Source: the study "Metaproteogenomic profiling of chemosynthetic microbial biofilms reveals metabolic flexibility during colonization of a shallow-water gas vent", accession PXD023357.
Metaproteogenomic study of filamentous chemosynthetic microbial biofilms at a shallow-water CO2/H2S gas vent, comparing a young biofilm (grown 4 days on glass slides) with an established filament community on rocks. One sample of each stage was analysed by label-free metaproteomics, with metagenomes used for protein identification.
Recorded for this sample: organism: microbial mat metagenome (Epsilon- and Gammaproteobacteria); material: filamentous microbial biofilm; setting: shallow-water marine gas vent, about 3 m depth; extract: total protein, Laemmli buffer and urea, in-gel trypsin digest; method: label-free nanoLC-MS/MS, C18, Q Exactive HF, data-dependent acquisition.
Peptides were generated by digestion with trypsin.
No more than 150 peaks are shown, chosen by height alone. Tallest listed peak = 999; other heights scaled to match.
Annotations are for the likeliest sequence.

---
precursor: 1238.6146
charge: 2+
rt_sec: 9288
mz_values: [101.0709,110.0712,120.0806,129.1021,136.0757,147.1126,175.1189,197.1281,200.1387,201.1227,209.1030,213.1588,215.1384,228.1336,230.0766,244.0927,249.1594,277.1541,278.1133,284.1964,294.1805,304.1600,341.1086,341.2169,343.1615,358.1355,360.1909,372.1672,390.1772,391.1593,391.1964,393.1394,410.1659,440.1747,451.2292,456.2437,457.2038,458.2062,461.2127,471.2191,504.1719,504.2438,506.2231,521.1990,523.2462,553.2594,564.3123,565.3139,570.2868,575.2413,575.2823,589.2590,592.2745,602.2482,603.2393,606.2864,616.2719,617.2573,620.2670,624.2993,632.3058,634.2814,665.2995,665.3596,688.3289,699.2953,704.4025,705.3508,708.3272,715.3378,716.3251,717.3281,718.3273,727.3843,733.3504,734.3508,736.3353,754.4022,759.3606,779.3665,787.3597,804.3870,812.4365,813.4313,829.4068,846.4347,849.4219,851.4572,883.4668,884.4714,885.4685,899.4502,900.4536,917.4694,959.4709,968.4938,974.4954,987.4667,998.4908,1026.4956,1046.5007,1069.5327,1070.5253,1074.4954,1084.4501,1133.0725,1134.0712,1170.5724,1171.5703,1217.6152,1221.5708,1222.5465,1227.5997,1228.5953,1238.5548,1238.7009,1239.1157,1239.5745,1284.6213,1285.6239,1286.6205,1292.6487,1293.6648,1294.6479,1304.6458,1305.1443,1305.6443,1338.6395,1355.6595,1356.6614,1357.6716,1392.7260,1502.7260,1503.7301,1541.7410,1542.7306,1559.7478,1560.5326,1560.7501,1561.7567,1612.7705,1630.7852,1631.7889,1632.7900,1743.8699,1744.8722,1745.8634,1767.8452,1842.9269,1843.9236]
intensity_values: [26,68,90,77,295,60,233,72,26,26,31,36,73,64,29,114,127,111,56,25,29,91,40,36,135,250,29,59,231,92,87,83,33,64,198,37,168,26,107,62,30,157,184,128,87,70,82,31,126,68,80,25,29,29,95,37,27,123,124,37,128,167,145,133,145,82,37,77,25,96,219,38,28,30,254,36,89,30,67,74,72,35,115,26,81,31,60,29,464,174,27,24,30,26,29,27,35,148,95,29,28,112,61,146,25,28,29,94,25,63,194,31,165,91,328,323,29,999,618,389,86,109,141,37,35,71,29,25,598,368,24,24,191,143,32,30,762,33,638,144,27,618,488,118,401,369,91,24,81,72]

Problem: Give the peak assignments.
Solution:
101.0709	imm. Q
120.0806	imm. F
136.0757	imm. Y
175.1189	y_1
197.1281	internal TL-H2O
200.1387	internal QV-CO
213.1588	internal VI
215.1384	internal TL
228.1336	internal QV
230.0766	internal ND
244.0927	internal DQ
249.1594	a_2
277.1541	b_2
278.1133	internal YN
284.1964	internal VIA
304.1600	y_2
341.2169	internal QVI
343.1615	internal DQV
358.1355	internal NDQ
391.1964	b_3
393.1394	internal YND
451.2292	y_3
456.2437	internal DQVI
457.2038	internal NDQV
458.2062	internal NDQV 13C
506.2231	b_4
521.1990	internal YNDQ
564.3123	y_4
565.3139	y_4 13C
606.2864	a_5
616.2719	b_5-H2O
617.2573	b_5-NH3
634.2814	b_5
665.3596	y_5
705.3508	a_6
715.3378	b_6-H2O
716.3251	b_6-NH3
717.3281	b_6-NH3 13C
718.3273	b_6-NH3 13C2
733.3504	b_6
734.3508	b_6 13C
812.4365	y_6
829.4068	b_7-NH3
846.4347	b_7
883.4668	y_7
884.4714	y_7 13C
885.4685	y_7 13C2
900.4536	b_8-NH3
917.4694	b_8
974.4954	b_9
998.4908	y_8
1069.5327	y_9
1170.5724	y_10
1171.5703	y_10 13C
1227.5997	y_11
1228.5953	y_11 13C
1284.6213	y_12
1285.6239	y_12 13C
1286.6205	y_12 13C2
1338.6395	y_13-NH3
1355.6595	y_13
1356.6614	y_13 13C
1357.6716	y_13 13C2
1502.7260	y_14
1503.7301	y_14 13C
1541.7410	y_15-H2O
1559.7478	y_15
1560.7501	y_15 13C
1561.7567	y_15 13C2
1612.7705	y_16-H2O
1630.7852	y_16
1631.7889	y_16 13C
1632.7900	y_16 13C2
1743.8699	y_17
1744.8722	y_17 13C
1745.8634	y_17 13C2
1842.9269	y_18
1843.9236	y_18 13C

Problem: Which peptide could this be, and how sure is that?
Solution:
#1 LYNDQVIAGFAGGTADAFTLFER - firm, 99%

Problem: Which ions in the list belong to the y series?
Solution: y1, y2, y3, y4, y5, y6, y7, y8, y9, y10, y11, y12, y13, y14, y15, y16, y17 and y18.

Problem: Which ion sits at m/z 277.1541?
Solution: The peak at m/z 277.1541 is the ion b_2, which here means the first 2 residues (LY), charge 1+.

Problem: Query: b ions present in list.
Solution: b2, b3, b4, b5, b6, b7, b8 and b9.

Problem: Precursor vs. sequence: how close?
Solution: The calculated m/z comes out at 1238.6108, for an error of +3.1 ppm.